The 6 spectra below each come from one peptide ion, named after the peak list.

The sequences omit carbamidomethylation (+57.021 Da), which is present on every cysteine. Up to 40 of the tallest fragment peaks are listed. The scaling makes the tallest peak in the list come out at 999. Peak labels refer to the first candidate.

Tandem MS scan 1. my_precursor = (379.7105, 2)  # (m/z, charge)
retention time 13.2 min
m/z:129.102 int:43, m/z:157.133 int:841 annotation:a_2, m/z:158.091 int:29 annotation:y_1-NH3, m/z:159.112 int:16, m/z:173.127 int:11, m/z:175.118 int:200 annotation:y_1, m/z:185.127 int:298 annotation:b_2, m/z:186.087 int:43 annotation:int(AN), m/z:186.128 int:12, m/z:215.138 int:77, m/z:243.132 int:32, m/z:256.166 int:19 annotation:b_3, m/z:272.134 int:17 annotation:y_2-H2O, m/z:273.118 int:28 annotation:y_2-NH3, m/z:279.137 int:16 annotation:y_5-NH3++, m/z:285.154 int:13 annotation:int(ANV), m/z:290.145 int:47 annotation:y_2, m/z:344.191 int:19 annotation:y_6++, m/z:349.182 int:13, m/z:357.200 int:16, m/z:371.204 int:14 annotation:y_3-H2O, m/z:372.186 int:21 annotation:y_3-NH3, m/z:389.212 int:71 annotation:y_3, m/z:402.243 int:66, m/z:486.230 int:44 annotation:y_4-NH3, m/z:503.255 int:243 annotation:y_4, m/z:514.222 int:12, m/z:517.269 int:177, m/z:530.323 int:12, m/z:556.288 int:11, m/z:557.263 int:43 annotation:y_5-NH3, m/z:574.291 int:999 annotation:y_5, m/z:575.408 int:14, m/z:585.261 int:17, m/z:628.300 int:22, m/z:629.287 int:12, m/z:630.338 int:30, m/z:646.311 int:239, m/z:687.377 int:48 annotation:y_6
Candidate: ALANVDR
Assignment confidence: confident
Could also be: none found
Mods: none
Protein: Laminin subunit alpha lam-3 (lam-3, G5ECE3)

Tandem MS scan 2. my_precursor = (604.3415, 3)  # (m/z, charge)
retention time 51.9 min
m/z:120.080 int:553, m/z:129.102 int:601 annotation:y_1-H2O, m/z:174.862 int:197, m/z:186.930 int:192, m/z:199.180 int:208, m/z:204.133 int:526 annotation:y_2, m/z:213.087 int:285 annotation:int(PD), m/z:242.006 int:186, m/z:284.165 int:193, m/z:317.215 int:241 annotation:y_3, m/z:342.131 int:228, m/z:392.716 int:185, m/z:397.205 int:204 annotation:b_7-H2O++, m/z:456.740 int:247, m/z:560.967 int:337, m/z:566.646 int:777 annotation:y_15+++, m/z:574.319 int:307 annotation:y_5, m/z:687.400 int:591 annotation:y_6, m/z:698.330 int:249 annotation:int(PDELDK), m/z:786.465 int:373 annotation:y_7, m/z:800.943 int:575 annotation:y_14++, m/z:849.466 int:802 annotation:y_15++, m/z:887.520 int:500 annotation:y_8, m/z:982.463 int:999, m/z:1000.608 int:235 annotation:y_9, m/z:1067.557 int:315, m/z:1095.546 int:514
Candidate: IPDELDKITVLQEIGK
Assignment confidence: confident
Could also be: none found
Mods: none
Protein: Germline survival defective-1 (gls-1, Q8I4M5)

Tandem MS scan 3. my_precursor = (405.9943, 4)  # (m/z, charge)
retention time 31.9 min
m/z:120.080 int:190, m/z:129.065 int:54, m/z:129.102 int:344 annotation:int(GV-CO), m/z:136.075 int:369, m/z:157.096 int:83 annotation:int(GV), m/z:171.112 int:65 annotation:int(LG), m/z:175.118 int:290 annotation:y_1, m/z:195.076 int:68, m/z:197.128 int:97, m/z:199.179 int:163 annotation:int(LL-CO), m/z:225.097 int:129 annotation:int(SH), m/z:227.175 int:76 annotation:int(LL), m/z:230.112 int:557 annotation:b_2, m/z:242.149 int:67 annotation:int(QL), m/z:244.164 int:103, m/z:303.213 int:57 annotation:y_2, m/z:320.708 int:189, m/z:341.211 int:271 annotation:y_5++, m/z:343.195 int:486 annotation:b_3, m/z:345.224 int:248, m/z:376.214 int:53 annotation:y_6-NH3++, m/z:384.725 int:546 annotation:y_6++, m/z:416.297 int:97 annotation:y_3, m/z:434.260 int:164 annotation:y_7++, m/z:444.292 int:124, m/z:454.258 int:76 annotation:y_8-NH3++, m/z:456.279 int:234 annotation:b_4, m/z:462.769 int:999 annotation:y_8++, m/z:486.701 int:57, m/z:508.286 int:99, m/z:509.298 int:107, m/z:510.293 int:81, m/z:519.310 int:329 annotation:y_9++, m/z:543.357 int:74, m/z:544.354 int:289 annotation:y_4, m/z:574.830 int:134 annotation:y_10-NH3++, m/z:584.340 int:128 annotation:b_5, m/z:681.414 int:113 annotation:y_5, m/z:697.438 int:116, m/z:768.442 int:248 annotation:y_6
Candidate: TQLLQLGVSHQLKR
Assignment confidence: confident
Could also be: none found
Mods: none
Protein: Aurora kinase (air-1, G5EDL3)

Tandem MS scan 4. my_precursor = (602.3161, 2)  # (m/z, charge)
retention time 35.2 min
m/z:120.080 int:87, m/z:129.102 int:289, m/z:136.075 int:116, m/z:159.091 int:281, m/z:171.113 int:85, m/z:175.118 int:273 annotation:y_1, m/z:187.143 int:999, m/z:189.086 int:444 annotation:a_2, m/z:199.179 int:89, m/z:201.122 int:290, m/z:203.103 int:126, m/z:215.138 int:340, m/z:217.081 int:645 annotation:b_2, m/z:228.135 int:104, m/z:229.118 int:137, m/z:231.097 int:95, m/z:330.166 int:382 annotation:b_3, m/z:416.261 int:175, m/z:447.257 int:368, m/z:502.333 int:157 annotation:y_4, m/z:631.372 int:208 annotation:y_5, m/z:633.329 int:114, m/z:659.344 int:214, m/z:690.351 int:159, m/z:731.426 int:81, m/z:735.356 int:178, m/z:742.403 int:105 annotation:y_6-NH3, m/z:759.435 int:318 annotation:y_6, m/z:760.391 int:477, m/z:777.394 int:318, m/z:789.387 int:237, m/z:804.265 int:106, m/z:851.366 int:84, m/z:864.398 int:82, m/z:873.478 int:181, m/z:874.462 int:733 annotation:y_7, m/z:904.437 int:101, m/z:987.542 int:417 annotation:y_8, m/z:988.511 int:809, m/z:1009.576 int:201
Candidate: SELDQETLLR
Assignment confidence: confident
Could also be: none found
Mods: none
Protein: Intermediate filament protein ifa-3 (ifa-3, Q21065)

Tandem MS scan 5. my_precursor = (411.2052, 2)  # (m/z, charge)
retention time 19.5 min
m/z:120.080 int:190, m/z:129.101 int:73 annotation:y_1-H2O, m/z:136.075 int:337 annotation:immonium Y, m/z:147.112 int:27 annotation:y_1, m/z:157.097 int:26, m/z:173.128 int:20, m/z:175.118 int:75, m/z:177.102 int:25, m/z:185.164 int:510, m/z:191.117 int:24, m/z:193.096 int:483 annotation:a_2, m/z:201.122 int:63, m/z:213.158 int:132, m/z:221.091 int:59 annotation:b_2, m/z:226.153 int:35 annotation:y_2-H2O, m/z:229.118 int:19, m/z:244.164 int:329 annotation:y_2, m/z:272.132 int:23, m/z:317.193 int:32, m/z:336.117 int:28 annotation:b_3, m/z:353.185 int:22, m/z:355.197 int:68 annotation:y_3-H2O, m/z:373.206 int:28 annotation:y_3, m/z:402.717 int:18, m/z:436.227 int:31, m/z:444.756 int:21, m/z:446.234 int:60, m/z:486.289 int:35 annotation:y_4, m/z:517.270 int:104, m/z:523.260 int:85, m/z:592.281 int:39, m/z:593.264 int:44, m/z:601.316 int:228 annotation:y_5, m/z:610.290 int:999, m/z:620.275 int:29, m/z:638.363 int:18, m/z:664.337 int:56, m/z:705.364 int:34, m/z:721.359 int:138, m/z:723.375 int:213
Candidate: GYDIEPK
Assignment confidence: confident
Could also be: none found
Mods: none
Protein: RRM domain-containing protein (hrpf-2, Q8MXR2)

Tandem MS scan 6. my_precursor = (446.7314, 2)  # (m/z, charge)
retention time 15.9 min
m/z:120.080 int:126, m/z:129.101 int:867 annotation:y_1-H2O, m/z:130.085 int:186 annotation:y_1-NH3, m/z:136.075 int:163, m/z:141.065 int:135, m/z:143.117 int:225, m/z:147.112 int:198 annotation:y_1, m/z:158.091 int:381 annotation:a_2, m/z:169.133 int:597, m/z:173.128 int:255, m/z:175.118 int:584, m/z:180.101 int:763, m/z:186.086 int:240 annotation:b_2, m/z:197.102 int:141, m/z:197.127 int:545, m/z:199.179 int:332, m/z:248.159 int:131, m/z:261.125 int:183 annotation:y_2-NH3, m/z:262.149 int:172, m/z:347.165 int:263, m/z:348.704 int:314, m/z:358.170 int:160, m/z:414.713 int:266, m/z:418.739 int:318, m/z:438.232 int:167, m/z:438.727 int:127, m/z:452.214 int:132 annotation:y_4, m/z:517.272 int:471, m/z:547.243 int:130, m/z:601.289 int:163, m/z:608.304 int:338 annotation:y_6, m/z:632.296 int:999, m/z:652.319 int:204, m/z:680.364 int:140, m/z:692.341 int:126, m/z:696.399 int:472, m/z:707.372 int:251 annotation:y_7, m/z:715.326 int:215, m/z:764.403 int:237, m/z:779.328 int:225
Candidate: NAVGVSSMK
Assignment confidence: confident
Could also be: none found
Mods: none
Protein: Serine/threonine protein phosphatase 2A regulatory subunit (pptr-2, A9UJN4)

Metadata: The biological material was derived from Caenorhabditis elegans. The sample: material: embryos; treatment: heat stress (26 °C); extract: GFP-Trap immunoprecipitation. Cleavage enzyme: trypsin. Fragmentation: HCD; instrument: Orbitrap Exploris 480.